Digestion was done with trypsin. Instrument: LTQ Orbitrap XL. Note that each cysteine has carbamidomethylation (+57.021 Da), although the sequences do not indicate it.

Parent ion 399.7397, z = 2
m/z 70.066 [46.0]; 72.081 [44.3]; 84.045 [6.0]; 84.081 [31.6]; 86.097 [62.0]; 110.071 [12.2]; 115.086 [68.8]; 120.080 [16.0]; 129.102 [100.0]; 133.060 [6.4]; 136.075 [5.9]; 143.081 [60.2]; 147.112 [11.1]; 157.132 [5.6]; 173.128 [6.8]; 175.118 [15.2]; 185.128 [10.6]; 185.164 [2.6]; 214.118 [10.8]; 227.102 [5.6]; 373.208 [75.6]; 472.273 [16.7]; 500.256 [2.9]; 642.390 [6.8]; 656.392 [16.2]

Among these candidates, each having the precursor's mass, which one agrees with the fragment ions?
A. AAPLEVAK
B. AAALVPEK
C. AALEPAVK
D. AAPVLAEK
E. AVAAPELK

Answer: B (AAALVPEK). b and y ions matched to peaks: 3 for A, 6 for B, 3 for C, 3 for D and 1 for E.

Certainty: almost certain, 99%
Assignments:
y1	147.112
y3	373.208
y4	472.273
y6	656.392
b2	143.081
b3	214.118
y1-H2O	129.102
a2	115.086
int AL-CO	157.132
int AL	185.128
int PE	227.102
imm P	70.066
imm V	72.081
imm E-H2O	84.045
imm K-NH3	84.081
imm L/I	86.097